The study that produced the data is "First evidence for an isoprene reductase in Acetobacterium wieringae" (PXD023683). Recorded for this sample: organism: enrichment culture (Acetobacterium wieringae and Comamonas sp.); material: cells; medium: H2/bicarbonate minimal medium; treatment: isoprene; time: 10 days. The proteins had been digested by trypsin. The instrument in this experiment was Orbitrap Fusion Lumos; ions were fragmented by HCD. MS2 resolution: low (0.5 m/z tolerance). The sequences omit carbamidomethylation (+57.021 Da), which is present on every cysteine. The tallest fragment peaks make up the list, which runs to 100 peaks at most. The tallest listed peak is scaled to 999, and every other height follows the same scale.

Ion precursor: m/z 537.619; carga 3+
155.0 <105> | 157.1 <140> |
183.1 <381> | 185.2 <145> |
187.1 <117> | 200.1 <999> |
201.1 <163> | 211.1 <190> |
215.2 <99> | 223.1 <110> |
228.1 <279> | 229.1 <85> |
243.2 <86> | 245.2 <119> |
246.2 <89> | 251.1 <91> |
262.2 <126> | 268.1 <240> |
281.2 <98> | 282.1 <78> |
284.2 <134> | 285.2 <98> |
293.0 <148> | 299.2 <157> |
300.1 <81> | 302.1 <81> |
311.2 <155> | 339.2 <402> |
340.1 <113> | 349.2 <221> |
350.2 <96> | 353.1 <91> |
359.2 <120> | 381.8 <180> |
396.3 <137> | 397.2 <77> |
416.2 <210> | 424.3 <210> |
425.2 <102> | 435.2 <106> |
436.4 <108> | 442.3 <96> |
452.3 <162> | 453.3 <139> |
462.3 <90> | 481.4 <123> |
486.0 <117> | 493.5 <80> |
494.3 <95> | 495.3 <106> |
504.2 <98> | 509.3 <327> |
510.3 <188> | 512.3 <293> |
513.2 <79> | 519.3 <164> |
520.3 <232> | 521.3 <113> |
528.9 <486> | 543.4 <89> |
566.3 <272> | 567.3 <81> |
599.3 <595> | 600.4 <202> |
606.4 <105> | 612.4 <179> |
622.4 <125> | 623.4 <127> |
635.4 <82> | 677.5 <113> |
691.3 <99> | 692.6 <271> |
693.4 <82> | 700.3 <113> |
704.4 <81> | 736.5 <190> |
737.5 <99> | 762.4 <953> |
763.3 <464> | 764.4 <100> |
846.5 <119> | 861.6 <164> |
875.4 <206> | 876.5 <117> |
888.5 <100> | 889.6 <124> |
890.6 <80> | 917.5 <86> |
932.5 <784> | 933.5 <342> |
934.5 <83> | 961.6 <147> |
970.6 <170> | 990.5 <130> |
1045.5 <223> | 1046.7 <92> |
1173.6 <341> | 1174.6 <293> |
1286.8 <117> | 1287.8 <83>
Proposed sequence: NIPLGAIGIYSYSDK
Estimated confidence: confident, 99%
Other candidates: none
Mods: none
Chemical formula: C74H115N17O23
Calculated monoisotopic mass: 1609.8352 Da
Intensity explained: 44%
Bond coverage: 11 of 14
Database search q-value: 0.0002
Fragment matches:
200.1 a2
762.4 y6
932.5 y8
599.3 y5
763.3 y6 M+1
933.5 y8 M+1
1173.6 y11
512.3 y4
1174.6 y11 M+1
228.1 b2
566.3 b6
692.6 y13^2
1045.5 y9
349.2 y3
875.4 y7
600.4 y5 M+1
736.5 b8
211.1 b2-NH3
381.8 y6^2
262.2 y2
876.5 y7 M+1
495.3 b5
737.5 b8 M+1
1046.7 y9 M+1
567.3 b6 M+1
513.2 y4 M+1